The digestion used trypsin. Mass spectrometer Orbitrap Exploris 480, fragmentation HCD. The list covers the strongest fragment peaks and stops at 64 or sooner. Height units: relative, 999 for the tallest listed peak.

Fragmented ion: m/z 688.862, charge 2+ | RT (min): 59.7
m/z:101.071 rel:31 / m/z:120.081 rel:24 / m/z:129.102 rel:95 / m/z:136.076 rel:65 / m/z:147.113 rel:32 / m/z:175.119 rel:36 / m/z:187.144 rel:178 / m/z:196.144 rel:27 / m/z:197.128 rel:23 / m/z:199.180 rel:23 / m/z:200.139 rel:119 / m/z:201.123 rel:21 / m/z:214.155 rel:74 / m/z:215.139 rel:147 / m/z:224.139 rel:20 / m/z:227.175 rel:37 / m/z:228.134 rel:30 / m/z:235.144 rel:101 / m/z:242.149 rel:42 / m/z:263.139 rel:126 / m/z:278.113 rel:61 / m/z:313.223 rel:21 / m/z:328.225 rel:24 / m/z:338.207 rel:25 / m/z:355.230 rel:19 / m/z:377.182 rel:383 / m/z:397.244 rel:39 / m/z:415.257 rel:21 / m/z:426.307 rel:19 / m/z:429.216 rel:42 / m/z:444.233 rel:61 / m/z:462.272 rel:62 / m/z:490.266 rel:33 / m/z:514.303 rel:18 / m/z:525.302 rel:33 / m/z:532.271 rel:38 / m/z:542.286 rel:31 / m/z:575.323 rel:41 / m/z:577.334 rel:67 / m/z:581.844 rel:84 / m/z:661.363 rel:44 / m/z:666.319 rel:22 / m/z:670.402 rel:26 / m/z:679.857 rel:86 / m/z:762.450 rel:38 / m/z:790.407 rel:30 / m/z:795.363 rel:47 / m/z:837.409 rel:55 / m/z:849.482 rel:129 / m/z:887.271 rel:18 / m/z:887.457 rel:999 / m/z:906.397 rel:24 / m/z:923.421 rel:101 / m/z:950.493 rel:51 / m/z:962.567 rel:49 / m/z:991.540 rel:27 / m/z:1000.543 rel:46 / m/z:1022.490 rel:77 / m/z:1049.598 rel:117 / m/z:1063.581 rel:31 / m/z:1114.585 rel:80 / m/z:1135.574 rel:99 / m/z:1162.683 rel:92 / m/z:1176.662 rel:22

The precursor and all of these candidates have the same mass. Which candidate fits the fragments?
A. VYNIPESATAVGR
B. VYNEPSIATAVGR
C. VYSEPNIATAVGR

A, sequence VYNIPESATAVGR.

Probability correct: 99%
Assigned peaks:
m/z 136.076: imm Y
m/z 175.119: y1
m/z 200.139: int(NI-CO)
m/z 228.134: int(NI)
m/z 235.144: a2
m/z 263.139: b2
m/z 278.113: int(YN)
m/z 377.182: b3
m/z 444.233: y9++
m/z 462.272: a4
m/z 490.266: b4
m/z 661.363: y7
m/z 679.857: prec-H2O++
m/z 790.407: y8
m/z 887.457: y9
m/z 1000.543: y10
m/z 1114.585: y11
Likely co-fragmented peptide: TILSISGKPGLYK, charge 2, m/z 688.91; its peaks: y1 147.113, b2 215.139, b3 328.225, b4 415.257, y5 577.334, y7 762.450, y8 849.482, y9 962.567, y10 1049.598, y11 1162.683